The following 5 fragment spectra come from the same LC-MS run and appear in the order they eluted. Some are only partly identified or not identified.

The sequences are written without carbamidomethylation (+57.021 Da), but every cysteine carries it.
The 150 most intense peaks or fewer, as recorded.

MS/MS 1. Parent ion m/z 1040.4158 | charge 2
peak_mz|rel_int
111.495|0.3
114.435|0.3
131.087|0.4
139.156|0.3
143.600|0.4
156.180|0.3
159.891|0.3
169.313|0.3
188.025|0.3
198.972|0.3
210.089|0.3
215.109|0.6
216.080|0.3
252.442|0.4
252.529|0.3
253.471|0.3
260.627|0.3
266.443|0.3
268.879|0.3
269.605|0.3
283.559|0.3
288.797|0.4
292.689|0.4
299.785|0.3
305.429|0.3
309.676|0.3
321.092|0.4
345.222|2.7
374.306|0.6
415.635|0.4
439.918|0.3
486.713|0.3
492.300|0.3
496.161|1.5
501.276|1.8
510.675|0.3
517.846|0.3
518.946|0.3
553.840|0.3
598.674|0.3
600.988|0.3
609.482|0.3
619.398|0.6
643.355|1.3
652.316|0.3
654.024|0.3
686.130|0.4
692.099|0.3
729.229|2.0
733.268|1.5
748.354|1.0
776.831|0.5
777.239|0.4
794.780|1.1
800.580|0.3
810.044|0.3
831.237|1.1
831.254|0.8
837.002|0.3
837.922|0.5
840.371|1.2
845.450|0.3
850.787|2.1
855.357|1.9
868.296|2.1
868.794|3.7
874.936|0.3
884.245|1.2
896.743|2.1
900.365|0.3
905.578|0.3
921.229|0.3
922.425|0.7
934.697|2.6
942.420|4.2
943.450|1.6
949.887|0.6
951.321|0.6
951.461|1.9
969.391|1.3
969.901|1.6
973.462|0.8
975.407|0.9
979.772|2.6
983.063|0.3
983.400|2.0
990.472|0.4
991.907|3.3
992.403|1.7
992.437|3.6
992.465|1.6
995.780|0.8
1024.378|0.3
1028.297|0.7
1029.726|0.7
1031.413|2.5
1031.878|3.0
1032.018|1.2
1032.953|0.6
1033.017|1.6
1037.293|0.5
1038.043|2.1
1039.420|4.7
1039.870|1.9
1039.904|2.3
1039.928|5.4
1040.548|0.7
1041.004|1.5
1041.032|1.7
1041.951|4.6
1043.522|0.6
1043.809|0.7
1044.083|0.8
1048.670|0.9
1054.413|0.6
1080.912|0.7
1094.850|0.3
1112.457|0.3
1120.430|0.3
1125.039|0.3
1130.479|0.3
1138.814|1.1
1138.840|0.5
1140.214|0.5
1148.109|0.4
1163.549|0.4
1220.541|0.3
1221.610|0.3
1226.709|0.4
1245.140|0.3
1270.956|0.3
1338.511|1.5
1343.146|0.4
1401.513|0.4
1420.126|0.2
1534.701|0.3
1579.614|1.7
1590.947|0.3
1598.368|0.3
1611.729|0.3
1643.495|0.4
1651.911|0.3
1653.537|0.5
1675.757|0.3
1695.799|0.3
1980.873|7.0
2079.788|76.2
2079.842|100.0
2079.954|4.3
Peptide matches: no peptide assigned

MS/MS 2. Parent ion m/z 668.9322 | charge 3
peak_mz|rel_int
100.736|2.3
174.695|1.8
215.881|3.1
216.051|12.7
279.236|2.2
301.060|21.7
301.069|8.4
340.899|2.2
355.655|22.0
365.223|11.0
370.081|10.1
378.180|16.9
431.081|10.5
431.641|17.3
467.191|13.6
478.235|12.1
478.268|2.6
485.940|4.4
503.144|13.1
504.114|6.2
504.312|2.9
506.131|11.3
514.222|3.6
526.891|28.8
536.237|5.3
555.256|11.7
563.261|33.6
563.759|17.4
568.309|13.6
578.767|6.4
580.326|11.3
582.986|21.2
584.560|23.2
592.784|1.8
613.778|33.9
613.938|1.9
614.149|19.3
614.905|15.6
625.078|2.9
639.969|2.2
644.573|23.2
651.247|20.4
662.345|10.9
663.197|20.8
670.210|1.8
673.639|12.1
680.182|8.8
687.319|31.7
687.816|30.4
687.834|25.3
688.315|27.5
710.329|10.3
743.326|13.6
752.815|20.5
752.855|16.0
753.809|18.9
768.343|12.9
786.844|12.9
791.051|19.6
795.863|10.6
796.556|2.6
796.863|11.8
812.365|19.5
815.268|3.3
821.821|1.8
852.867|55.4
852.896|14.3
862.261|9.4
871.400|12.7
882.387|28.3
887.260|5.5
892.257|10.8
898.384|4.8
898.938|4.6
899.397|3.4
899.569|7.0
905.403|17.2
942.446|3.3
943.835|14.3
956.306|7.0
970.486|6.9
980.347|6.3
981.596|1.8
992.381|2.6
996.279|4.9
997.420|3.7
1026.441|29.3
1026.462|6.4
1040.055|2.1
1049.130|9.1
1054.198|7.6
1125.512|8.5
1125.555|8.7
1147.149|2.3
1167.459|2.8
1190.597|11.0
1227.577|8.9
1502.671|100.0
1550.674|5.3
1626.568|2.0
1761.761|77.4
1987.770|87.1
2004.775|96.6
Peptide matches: no reliable match

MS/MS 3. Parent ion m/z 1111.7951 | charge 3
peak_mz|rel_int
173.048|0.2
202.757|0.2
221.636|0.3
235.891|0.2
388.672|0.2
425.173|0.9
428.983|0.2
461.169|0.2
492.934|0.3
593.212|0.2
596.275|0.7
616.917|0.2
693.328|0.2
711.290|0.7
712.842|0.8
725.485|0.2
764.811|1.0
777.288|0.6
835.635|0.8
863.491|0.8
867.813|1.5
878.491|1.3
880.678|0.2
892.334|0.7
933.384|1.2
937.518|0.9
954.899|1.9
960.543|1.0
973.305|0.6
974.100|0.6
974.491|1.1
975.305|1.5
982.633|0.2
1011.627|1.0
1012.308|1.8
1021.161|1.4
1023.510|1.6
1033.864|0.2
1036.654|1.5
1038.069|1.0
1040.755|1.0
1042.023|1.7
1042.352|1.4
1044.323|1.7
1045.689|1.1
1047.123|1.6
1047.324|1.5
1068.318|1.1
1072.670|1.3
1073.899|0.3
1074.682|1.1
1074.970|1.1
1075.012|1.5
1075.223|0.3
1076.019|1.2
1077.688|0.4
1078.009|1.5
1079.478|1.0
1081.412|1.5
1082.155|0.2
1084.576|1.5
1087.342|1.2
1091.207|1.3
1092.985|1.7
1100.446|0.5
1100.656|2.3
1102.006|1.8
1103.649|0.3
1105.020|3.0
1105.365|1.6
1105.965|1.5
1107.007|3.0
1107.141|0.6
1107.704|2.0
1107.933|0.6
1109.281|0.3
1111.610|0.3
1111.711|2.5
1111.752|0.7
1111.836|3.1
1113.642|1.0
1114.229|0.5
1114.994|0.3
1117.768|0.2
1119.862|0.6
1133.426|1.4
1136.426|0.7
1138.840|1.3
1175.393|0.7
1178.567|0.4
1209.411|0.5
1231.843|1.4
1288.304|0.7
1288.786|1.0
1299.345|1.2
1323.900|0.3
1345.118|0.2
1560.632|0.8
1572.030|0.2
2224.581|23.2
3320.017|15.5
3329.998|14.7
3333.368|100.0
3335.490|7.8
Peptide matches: unidentified

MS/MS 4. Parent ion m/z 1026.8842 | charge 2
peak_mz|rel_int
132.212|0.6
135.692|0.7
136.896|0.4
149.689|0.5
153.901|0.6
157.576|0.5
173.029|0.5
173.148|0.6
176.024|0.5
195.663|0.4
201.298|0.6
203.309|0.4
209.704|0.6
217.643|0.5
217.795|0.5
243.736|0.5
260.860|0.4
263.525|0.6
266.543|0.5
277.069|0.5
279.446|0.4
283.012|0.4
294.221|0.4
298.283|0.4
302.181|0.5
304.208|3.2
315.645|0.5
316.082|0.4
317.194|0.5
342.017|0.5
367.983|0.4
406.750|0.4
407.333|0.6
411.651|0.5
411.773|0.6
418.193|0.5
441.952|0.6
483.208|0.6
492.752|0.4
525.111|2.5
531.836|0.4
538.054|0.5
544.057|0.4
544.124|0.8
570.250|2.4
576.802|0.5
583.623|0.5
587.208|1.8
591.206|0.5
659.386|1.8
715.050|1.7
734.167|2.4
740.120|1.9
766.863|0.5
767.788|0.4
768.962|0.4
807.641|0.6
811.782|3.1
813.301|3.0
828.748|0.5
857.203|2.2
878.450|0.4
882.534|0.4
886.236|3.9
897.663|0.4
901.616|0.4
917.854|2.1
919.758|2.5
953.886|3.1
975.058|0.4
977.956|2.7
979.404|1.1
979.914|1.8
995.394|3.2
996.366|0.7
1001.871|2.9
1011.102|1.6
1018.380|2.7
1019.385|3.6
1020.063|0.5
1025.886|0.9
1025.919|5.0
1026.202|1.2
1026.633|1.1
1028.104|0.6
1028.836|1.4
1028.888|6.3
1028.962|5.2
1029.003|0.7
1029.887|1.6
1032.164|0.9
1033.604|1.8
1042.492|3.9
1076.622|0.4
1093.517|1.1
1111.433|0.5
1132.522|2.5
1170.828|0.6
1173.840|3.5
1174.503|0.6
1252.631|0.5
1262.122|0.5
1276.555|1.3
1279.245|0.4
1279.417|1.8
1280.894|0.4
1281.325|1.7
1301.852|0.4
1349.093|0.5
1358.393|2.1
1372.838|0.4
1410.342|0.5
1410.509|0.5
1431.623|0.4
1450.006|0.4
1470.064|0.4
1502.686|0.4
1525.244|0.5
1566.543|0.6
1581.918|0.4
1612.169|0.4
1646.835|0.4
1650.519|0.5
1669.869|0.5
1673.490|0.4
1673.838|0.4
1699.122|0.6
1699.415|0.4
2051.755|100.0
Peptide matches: not identified

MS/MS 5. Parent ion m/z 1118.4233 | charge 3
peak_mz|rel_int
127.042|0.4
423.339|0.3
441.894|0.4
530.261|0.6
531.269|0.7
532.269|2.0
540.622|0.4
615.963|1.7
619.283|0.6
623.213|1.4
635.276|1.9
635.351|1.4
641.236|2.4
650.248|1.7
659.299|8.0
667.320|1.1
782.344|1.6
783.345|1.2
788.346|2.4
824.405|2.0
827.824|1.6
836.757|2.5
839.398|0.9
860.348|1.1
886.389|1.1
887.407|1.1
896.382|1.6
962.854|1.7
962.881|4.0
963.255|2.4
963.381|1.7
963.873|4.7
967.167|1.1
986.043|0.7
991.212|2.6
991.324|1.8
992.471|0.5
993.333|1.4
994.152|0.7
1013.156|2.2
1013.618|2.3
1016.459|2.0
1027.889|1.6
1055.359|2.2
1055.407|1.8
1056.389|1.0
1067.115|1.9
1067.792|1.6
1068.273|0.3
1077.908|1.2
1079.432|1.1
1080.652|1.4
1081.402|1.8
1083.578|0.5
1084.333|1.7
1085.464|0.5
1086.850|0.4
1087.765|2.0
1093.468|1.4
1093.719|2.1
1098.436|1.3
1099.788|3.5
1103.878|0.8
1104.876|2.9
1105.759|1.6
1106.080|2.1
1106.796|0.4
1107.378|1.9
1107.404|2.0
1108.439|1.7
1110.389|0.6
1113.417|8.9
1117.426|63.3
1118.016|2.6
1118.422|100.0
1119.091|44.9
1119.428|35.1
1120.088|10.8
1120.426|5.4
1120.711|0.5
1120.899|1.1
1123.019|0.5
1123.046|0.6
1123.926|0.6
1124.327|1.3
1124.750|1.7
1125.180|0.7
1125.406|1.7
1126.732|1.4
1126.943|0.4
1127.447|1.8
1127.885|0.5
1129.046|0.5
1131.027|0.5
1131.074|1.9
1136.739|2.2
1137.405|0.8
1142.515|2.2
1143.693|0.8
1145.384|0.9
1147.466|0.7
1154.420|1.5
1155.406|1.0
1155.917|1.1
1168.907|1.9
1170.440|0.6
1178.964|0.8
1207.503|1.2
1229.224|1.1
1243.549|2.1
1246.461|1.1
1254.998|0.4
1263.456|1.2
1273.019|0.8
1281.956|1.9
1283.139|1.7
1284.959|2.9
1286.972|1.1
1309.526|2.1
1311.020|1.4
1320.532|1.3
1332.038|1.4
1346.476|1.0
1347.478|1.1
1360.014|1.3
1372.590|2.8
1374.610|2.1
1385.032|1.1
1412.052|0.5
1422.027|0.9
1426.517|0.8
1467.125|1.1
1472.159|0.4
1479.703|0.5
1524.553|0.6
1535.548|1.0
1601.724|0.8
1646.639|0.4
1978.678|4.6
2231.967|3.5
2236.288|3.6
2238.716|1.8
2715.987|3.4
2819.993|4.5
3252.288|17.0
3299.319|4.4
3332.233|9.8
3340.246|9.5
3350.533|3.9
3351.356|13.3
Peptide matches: unassigned

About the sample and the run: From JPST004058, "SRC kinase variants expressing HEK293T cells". The sample analysed here came from Homo sapiens. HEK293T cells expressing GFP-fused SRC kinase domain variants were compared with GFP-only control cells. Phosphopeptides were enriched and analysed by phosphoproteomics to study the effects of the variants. Sample details: strain: HEK293T; material: cell lysate; extract: TiO2 phosphopeptide enrichment. For digestion, trypsin was used.